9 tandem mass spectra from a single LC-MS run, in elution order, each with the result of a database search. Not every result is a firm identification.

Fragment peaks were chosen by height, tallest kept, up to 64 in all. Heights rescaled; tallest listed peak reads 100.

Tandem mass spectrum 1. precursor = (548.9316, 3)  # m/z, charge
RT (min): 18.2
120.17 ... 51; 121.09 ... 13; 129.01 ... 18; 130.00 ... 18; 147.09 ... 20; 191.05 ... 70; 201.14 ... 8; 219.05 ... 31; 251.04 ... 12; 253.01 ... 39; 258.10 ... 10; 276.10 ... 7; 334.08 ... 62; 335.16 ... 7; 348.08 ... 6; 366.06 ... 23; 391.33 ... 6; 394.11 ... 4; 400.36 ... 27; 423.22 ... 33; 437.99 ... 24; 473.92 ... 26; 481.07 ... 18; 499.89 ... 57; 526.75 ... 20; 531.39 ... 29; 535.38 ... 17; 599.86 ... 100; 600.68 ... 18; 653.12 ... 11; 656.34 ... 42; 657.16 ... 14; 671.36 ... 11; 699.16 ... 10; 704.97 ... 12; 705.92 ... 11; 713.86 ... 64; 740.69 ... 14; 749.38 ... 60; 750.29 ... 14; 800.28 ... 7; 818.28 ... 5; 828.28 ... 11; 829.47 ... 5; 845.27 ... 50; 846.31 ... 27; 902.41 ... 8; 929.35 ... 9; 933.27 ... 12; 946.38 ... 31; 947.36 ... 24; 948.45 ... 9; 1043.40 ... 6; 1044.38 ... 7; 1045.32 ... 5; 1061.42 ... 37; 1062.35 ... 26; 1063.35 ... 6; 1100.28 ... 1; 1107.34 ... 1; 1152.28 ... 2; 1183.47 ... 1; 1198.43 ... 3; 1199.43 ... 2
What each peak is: 147.09: y1 | 276.10: y2 | 845.27: y7 | 423.22: y7++ | 946.38: y8 | 473.92: y8++ | 1061.42: y9 | 531.39: y9++ | 1198.43: y10 | 599.86: y10++ | 656.34: y11++ | 437.99: y11+++ | 713.86: y12++ | 749.38: y13++ | 499.89: y13+++ | 219.05: b2 | 334.08: b3 | 699.16: b6 | 800.28: b7 | 129.01: y1-H2O | 258.10: y2-H2O | 929.35: y8-NH3 | 1043.40: y9-H2O | 1044.38: y9-NH3 | 704.97: y12-H2O++ | 201.14: b2-H2O | 191.05: a2 | 400.36: y10+++ or b7++ | 120.17: immonium F | 846.31: y7 M+1 | 947.36: y8 M+1 | 1045.32: y9-NH3 M+1 | 1062.35: y9 M+1 | 1199.43: y10 M+1
ID: FADLHDTPGRMQEK - 99%
Theoretical neutral mass: 1643.7726 Da | Backbone bonds with an ion: 9 of 13 | Neutral mass: 1643.773 Da

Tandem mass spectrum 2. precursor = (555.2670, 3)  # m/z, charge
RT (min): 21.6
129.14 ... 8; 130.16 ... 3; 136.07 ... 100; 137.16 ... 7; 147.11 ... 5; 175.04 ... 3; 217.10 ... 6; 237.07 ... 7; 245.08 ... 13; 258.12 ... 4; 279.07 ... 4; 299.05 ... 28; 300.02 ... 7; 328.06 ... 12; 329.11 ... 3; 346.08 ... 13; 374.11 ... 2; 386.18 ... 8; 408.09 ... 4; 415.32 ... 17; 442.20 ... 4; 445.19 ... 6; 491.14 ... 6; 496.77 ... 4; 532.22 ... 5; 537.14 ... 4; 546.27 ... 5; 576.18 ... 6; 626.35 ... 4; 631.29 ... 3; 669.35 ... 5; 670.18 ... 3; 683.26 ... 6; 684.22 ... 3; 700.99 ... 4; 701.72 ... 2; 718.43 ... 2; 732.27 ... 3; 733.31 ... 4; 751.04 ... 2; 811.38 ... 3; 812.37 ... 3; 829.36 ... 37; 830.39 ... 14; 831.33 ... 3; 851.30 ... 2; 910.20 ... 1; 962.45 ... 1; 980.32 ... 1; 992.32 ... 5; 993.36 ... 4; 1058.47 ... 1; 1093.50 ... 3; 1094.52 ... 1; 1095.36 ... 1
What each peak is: 147.11: y1 | 532.22: y4 | 631.29: y5 | 732.27: y6 | 245.08: y6+++ | 829.36: y7 | 415.32: y7++ | 992.32: y8 | 496.77: y8++ | 1093.50: y9 | 669.35: y11++ | 442.20: b3 | 386.18: y3-H2O | 299.05: a2 | 136.07: immonium Y | 830.39: y7 M+1 | 993.36: y8 M+1 | 1094.52: y9 M+1
ID: YYDETYPTVKEQK - 99%
Theoretical neutral mass: 1662.7777 Da | Backbone bonds with an ion: 9 of 12 | Neutral mass: 1662.779 Da

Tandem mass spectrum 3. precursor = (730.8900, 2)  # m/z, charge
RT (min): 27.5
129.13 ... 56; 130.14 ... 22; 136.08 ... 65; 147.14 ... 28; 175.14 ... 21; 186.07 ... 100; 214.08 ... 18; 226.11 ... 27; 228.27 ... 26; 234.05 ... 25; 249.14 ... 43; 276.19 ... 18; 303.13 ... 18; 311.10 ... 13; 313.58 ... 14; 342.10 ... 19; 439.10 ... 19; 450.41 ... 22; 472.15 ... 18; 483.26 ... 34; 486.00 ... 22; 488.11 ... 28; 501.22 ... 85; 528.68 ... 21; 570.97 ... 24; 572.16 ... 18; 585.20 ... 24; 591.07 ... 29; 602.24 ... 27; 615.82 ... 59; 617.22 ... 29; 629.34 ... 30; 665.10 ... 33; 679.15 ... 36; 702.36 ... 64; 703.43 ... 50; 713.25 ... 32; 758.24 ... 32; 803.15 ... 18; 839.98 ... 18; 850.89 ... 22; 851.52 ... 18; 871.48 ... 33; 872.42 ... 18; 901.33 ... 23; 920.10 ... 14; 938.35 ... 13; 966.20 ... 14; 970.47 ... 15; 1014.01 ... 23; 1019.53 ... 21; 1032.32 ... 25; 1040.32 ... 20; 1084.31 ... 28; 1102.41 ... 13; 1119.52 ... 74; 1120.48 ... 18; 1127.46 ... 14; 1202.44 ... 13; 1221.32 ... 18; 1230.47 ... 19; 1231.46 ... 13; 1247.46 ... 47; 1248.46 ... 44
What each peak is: 147.14: y1 | 276.19: y2 | 501.22: y4 | 629.34: y5 | 758.24: y6 | 871.48: y7 | 1119.52: y9 | 1247.46: y10 | 214.08: b2 | 342.10: b3 | 129.13: y1-H2O | 186.07: a2 | 872.42: y7 M+1 | 1120.48: y9 M+1 | 1248.46: y10 M+1
ID: NVQTFLEQPKEK - 99%
Theoretical neutral mass: 1459.7671 Da | Backbone bonds with an ion: 8 of 11 | Neutral mass: 1459.765 Da

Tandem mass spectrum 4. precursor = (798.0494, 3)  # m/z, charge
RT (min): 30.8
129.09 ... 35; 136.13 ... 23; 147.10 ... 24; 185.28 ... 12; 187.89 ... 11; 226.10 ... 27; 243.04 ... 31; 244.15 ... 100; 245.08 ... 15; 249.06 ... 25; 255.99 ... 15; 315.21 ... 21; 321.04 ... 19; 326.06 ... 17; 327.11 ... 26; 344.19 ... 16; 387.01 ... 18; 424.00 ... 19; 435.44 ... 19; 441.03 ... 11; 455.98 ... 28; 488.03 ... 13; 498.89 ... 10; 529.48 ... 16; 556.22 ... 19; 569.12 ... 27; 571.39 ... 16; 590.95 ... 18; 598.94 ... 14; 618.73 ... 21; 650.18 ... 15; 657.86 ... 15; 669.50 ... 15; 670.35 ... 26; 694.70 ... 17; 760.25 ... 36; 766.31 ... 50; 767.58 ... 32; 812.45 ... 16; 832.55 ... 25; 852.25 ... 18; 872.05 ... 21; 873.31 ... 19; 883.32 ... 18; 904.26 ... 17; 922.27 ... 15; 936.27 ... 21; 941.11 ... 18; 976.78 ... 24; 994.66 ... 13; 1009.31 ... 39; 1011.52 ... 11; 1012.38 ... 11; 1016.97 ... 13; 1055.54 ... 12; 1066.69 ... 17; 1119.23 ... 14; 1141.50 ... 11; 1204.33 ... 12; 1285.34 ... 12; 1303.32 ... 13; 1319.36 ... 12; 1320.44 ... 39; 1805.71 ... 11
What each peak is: 147.10: y1 | 244.15: y2 | 1009.31: y10 | 618.73: y12++ | 598.94: y17+++ | 941.11: y18++ | 976.78: y19++ | 243.04: b2 | 344.19: b3 | 441.03: b4 | 129.09: y1-H2O | 556.22: y5-H2O | 326.06: b3-H2O | 327.11: b3-NH3 | 226.10: y2-H2O or b2-NH3
ID: QNTPASMVVNNNIHSGGPSQDPK - 99%
Theoretical neutral mass: 2391.1237 Da | Backbone bonds with an ion: 9 of 22 | Neutral mass: 2391.126 Da

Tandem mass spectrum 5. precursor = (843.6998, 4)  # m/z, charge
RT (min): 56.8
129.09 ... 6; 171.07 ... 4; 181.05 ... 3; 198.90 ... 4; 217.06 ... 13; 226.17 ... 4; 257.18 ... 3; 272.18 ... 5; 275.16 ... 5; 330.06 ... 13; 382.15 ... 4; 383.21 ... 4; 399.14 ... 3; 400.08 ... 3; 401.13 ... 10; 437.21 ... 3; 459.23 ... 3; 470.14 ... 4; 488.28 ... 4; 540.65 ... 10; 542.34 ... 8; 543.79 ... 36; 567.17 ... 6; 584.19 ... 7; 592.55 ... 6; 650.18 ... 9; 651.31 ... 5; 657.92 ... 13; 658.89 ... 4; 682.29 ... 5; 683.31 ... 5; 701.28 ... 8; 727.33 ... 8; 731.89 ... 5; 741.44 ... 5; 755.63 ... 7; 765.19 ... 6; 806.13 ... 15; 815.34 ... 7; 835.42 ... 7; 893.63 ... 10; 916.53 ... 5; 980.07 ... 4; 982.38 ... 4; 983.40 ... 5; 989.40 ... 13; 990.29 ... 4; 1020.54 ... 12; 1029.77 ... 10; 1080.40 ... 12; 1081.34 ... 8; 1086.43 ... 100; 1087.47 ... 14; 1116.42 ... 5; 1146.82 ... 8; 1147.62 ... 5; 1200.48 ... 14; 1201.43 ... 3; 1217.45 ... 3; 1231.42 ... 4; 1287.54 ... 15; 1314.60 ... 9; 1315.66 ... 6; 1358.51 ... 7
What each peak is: no assignments
ID: unknown
Neutral mass: 3370.770 Da

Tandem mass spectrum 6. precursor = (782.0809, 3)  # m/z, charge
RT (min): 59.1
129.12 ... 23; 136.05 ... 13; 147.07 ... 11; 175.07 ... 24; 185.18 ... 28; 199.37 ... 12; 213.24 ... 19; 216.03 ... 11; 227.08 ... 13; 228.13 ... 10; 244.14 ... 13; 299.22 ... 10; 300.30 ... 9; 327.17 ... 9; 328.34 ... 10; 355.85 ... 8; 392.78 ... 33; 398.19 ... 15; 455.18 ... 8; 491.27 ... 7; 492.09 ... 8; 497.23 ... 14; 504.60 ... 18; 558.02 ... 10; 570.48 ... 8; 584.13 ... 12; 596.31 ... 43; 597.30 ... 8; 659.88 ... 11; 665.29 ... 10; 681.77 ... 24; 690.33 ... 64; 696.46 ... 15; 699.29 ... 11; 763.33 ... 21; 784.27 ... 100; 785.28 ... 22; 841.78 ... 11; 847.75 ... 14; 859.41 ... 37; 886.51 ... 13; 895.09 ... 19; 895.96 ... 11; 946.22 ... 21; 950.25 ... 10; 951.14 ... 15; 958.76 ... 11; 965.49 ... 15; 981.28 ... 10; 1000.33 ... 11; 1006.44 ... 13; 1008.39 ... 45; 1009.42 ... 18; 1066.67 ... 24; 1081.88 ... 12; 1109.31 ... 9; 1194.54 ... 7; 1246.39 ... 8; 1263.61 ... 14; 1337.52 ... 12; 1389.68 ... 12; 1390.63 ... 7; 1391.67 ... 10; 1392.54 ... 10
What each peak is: 175.07: y1 | 1006.44: y9 | 1263.61: y11 | 1391.67: y12 | 696.46: y12++ | 859.41: y16++ | 895.09: y17++ | 1066.67: y20++ | 213.24: b2 | 784.27: b16++ | 841.78: b17++ | 1246.39: y11-NH3 | 596.31: b12-H2O++ | 185.18: a2 | 1392.54: y12 M+1
ID: VLSQQAGAVVKQEGGDNDLIFR - 99%
Theoretical neutral mass: 2343.2183 Da | Backbone bonds with an ion: 9 of 21 | Neutral mass: 2343.221 Da

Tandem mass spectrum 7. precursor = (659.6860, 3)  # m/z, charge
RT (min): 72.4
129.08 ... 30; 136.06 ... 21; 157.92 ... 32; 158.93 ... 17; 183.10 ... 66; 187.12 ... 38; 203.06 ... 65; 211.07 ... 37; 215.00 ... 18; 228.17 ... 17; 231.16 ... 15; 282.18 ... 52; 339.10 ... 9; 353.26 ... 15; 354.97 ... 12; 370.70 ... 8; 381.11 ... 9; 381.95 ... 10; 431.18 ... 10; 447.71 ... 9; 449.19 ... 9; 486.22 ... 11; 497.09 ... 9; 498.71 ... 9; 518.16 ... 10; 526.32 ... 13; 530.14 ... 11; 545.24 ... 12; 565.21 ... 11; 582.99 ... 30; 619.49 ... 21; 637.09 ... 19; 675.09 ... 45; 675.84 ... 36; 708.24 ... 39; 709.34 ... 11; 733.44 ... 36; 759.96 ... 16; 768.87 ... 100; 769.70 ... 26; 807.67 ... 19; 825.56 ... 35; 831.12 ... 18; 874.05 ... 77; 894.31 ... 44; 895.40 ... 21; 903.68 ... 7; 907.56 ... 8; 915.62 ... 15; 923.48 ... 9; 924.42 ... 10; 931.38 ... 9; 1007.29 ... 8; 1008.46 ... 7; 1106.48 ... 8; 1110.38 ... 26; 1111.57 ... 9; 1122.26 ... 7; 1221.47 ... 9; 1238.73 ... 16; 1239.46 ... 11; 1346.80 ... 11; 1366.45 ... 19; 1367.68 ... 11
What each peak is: 431.18: y3 | 545.24: y4 | 708.24: y5 | 894.31: y7 | 447.71: y7++ | 1007.29: y8 | 1110.38: y9 | 619.49: y10++ | 1366.45: y11 | 733.44: y12++ | 768.87: y13++ | 825.56: y14++ | 874.05: y15++ | 582.99: y15+++ | 923.48: y16++ | 231.16: b2 | 486.22: b9++ | 1221.47: y10-NH3 | 759.96: y13-H2O++ | 203.06: a2 | 136.06: immonium Y | 709.34: y5 M+1 | 895.40: y7 M+1 | 1111.57: y9 M+1
ID: MVPLAVQQCLSVYNQRK - 99%
Theoretical neutral mass: 1976.0336 Da | Backbone bonds with an ion: 13 of 16 | Neutral mass: 1976.036 Da

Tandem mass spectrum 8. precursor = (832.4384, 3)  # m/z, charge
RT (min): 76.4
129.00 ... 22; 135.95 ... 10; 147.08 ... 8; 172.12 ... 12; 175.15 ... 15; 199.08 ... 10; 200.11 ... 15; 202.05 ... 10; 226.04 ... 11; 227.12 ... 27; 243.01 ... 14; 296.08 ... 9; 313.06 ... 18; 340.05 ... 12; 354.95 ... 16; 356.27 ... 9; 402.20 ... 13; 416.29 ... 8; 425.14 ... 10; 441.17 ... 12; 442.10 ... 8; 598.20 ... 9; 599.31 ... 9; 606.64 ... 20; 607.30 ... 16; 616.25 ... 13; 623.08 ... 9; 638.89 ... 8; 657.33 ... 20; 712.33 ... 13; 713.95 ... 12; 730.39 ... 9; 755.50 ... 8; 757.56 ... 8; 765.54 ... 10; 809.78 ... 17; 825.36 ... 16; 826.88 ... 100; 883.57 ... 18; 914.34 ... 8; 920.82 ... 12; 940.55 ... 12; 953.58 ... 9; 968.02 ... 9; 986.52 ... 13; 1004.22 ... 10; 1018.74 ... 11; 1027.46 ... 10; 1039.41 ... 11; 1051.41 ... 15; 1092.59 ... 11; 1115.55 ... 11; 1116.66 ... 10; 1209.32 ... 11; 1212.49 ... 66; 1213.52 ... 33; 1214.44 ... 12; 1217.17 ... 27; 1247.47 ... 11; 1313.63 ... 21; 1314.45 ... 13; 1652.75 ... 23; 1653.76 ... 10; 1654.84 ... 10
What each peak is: 175.15: y1 | 416.29: y3 | 986.52: y8 | 1115.55: y9 | 1212.49: y10 | 1313.63: y11 | 657.33: y11++ | 713.95: y12++ | 1652.75: y14 | 826.88: y14++ | 883.57: y15++ | 1027.46: y18++ | 200.11: b2 | 313.06: b3 | 730.39: b7 | 755.50: b14++ | 296.08: b3-NH3 | 425.14: b4-NH3 | 825.36: b8-H2O | 1051.41: b10-H2O | 172.12: a2 | 598.20: b6-H2O or y5-H2O | 616.25: y5 or b6 | 712.33: b7-H2O or y6-NH3 | 1116.66: y9 M+1 | 1213.52: y10 M+1 | 1314.45: y11 M+1 | 1653.76: y14 M+1
ID: QALESSNLPEITPEEQLAEKLR - 99%
Theoretical neutral mass: 2494.2915 Da | Backbone bonds with an ion: 12 of 21 | Taxon: Xenopus laevis | Neutral mass: 2494.293 Da

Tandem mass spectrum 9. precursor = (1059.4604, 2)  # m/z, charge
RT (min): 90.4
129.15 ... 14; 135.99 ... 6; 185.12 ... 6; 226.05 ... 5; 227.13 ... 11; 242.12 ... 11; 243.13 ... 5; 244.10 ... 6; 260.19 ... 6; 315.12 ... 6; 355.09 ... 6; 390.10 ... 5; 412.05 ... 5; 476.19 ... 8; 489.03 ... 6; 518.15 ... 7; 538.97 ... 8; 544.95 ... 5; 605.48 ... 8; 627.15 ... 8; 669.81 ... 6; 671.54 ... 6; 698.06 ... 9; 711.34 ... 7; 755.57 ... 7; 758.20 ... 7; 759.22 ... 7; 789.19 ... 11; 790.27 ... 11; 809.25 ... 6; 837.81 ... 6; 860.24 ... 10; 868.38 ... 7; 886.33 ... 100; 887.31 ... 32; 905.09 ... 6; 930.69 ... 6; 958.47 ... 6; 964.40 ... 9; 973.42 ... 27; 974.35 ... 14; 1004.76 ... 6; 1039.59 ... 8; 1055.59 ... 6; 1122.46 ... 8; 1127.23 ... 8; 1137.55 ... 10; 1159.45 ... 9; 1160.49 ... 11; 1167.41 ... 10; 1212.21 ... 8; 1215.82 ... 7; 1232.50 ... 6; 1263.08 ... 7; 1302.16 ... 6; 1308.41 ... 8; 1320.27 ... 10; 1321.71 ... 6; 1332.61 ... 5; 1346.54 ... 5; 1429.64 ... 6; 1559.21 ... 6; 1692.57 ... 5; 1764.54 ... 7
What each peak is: 260.19: y2 | 476.19: y4 | 789.19: y7 | 886.33: y8 | 973.42: y9 | 1159.45: y10 | 227.13: b2 | 355.09: b3 | 412.05: b4 | 1232.50: b11 | 129.15: y1-H2O | 242.12: y2-H2O | 868.38: y8-H2O | 1127.23: b10-H2O | 887.31: y8 M+1 | 974.35: y9 M+1
ID: [Acetyl]-ALQGDDDDSWSPPSESELK - 99%
Theoretical neutral mass: 2116.9073 Da | Backbone bonds with an ion: 9 of 18 | Taxon: Xenopus laevis | Neutral mass: 2116.906 Da

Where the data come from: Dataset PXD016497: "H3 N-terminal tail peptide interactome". Source species: Xenopus laevis. Recorded for this sample: material: egg extract; extract: biotinylated H3.3 N-terminal tail peptide pull-down, streptavidin beads. Peptides were produced with trypsin as the protease. MS instrument: Orbitrap Fusion | fragmentation: HCD. Fragment masses are of low resolution, good to about 0.5 m/z.